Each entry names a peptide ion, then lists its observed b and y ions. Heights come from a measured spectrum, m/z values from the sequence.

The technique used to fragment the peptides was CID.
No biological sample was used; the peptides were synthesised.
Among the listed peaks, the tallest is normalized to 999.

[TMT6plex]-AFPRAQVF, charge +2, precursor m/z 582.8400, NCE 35
166.086	20	y1
265.155	50	y2
301.207	270	b1
351.218	290	b4²⁺
359.206	20	y6²⁺
386.737	180	b5²⁺
393.213	30	y3
448.276	519	b2
450.766	759	b6²⁺
464.250	30	y4
500.301	999	b7²⁺
545.328	50	b3
620.352	30	y5
701.430	50	b4
717.404	400	y6
772.467	50	b5
864.473	400	y7
900.525	90	b6
999.594	30	b7

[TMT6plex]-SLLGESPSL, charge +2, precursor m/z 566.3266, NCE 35
219.134	40	y2
316.187	589	y3
317.202	90	b1
403.219	450	y4
430.286	50	b2
532.261	10	y5
543.370	150	b3
589.283	60	y6
600.392	20	b4
702.367	40	y7
729.434	579	b5
815.451	40	y8
816.466	999	b6
1000.551	30	b8

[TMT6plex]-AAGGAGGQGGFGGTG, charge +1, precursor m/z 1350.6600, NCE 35
429.266	170	b3
486.287	160	b4
552.241	40	y7
557.324	440	b5
614.346	430	b6
671.367	120	b7
737.321	50	y9
794.343	90	y10
799.426	729	b8
856.447	919	b9
865.380	30	y11
913.469	100	b10
922.401	100	y12
979.423	220	y13
1050.460	290	y14
1060.537	999	b11
1117.559	869	b12
1174.580	500	b13
1275.628	719	b14

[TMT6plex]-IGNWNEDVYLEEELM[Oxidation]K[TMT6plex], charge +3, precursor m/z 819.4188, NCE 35
318.701	20	y3²⁺
343.254	102	b1
376.276	877	y1
383.223	41	y4²⁺
400.276	20	b2
447.744	143	y5²⁺
512.265	102	y6²⁺
514.319	82	b3
523.311	999	y2
568.807	61	y7²⁺
636.395	652	y3
650.339	163	y8²⁺
699.873	184	y9²⁺
700.398	163	b4
757.386	204	y10²⁺
765.438	510	y4
894.480	428	y5
943.484	184	b6
971.969	61	y13²⁺
1023.523	285	y6
1028.990	41	y14²⁺
1057.501	122	y15²⁺
1058.510	184	b7
1136.607	122	y7
1157.579	938	b8
1299.670	41	y8
1320.642	550	b9
1433.726	408	b10
1562.769	204	b11
1691.811	20	b12

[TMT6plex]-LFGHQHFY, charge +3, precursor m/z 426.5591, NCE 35
182.081	170	y1
329.150	519	y2
342.705	120	b4²⁺
343.254	60	b1
366.167	260	y5²⁺
394.677	20	y6²⁺
406.734	90	b5²⁺
466.208	50	y3
475.264	999	b6²⁺
490.323	20	b2
547.344	130	b3
548.798	450	b7²⁺
594.267	70	y4
684.403	50	b4
812.462	120	b5

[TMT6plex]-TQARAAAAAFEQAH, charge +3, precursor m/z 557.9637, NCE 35
227.114	40	y2
343.711	20	b4²⁺
355.172	10	y3
450.267	10	b7²⁺
485.785	30	b8²⁺
521.304	190	b9²⁺
594.838	130	b10²⁺
631.283	10	y5
659.359	240	b11²⁺
702.321	20	y6
723.389	999	b12²⁺
757.452	20	b5
758.907	679	b13²⁺
1041.600	10	b9
1317.711	10	b11

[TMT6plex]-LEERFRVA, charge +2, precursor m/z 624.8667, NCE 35
324.701	21	y5²⁺
343.254	107	b1
345.224	64	y3
379.224	32	b4²⁺
389.222	75	y6²⁺
452.758	43	b5²⁺
453.743	32	y7²⁺
472.297	494	b2
492.293	183	y4
530.809	999	b6²⁺
580.343	516	b7²⁺
601.339	505	b3
648.394	333	y5
757.441	97	b4
777.437	376	y6
904.509	43	b5
906.479	43	y7

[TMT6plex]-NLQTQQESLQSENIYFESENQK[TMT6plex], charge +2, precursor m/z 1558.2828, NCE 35
457.297	40	b2
504.334	40	y2
585.356	200	b3
618.377	180	y3
686.403	130	b4
747.420	80	y4
814.462	240	b5
815.402	80	y11²⁺
834.452	430	y5
942.521	280	b6
963.494	250	y6
1071.563	539	b7
1110.563	480	y7
1158.595	340	b8
1215.585	20	y18²⁺
1271.679	310	b9
1273.626	999	y8
1330.138	20	y20²⁺
1386.710	230	y9
1399.738	539	b10
1486.770	120	b11
1500.753	460	y10
1615.812	180	b12
1629.796	180	y11
1716.828	579	y12
1729.855	260	b13
1842.939	420	b14
1844.886	250	y13
1957.970	150	y14

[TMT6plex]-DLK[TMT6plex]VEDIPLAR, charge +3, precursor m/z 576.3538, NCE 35
175.119	50	y1
228.650	20	y4²⁺
345.197	150	b1
408.273	160	b3²⁺
456.293	110	y4
457.807	120	b4²⁺
458.281	80	b2
522.329	270	b5²⁺
569.377	999	y5
579.842	200	b6²⁺
635.390	60	y9²⁺
636.384	509	b7²⁺
684.404	140	y6
691.932	300	y10²⁺
741.453	280	b9²⁺
776.971	240	b10²⁺
813.446	40	y7
815.539	20	b3
912.515	30	y8
1271.761	10	b7

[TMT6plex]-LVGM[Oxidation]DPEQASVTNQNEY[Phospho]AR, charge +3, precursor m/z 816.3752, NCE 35
246.156	11	y2
343.254	67	b1
430.669	22	y6²⁺
442.323	100	b2
487.690	78	y7²⁺
489.186	200	y3
499.344	33	b3
538.214	222	y8²⁺
587.748	111	y9²⁺
618.228	155	y4
631.264	155	y10²⁺
646.380	133	b4
666.783	133	y11²⁺
730.812	122	y12²⁺
732.271	411	y5
761.406	444	b5
795.333	999	y13²⁺
843.860	200	y14²⁺
858.459	400	b6
860.330	100	y6
901.373	44	y15²⁺
974.373	411	y7
987.502	300	b7
1003.401	55	y17²⁺
1052.936	55	y18²⁺
1075.420	866	y8
1115.560	155	b8
1174.489	89	y9
1186.598	178	b9
1261.521	122	y10
1273.630	78	b10
1332.558	44	y11
1372.698	133	b11
1460.617	11	y12
1473.746	100	b12
1587.789	11	b13

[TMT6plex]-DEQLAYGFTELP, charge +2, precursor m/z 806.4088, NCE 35
345.197	214	b1
459.245	71	y4
602.298	143	b3
663.335	357	y6
715.382	285	b4
786.419	642	b5
826.398	71	y7
897.435	71	y8
949.483	999	b6
1006.504	285	b7
1153.573	571	b8
1267.620	71	y11
1383.663	500	b10